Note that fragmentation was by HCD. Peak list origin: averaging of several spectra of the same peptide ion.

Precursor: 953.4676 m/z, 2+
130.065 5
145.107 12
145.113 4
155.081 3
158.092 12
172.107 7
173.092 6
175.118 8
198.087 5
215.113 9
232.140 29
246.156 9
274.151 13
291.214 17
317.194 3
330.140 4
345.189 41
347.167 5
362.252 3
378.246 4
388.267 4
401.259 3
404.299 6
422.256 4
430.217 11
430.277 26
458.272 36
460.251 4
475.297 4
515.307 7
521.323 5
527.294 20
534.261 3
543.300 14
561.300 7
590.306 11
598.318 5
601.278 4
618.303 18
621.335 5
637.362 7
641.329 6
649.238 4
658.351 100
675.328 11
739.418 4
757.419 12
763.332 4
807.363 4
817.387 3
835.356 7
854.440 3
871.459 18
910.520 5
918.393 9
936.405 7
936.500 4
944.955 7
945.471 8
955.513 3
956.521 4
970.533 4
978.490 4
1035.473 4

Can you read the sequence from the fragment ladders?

The 2+ precursor at m/z 953.4676 corresponds to a neutral mass of 1904.921 Da.

y ions read from the C-terminal end; the starting point is water plus a proton (19.018):
y1 175.118: +156.100 = R
y2 232.140: +57.022 = G
y3 347.167: +115.027 = D
y4 460.251: +113.084 = L/I
y5 561.300: +101.049 = T
y6 658.351: +97.051 = P
y7 757.419: +99.068 = V
y8 871.459: +114.040 = N
y9 970.533: +99.074 = V
From: last y ion; to: whole peptide (MH+); difference: 935.39 = a gap, left open

From the N-terminus, the b series, with one proton (1.007) as its origin:
b1 274.151: +273.144 = E with the terminal +144.10
b2 345.189: +71.038 = A
b3 458.272: +113.083 = L/I
b ion 618.303: +160.031 = a gap, perhaps C + G
b ion 675.328: +57.025 = G
b ion 835.356: +160.028 = a gap, perhaps C + G
b ion 936.405: +101.049 = T
b ion 1035.473: +99.068 = V

Partial sequence: (itraq4)-EAL[160.031]G[160.028]TVNVPTLDGR. Mass does not tell L from I, so L stands for either.

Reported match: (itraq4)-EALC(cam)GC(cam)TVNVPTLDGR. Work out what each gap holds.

Gap 160.031 -> C(cam) (160.031)
Gap 160.028 -> C(cam) (160.031)
The peptide's calculated mass is 1904.921 Da.

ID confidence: high, 99%
Peak assignments: [(658.351, "y6"), (345.189, "b2"), (458.272, "b3"), (232.140, "y2"), (430.277, "a3"), (871.459, "y8"), (618.303, "b4"), (274.151, "b1"), (757.419, "y7"), (158.092, "y1-NH3"), (145.107, "intact tag"), (675.328, "b5"), (590.306, "a4"), (215.113, "y2-NH3"), (246.156, "a1"), (918.393, "b7-H2O"), (175.118, "y1"), (945.471, "precursor-NH3^2 isotope"), (561.300, "y5"), (835.356, "b6"), (944.955, "precursor-NH3^2"), (936.405, "b7"), (641.329, "y6-NH3"), (347.167, "y3"), (807.363, "a6"), (460.251, "y4"), (330.140, "y3-NH3"), (1035.473, "b8"), (970.533, "y9"), (854.440, "y8-NH3"), (317.194, "a2")]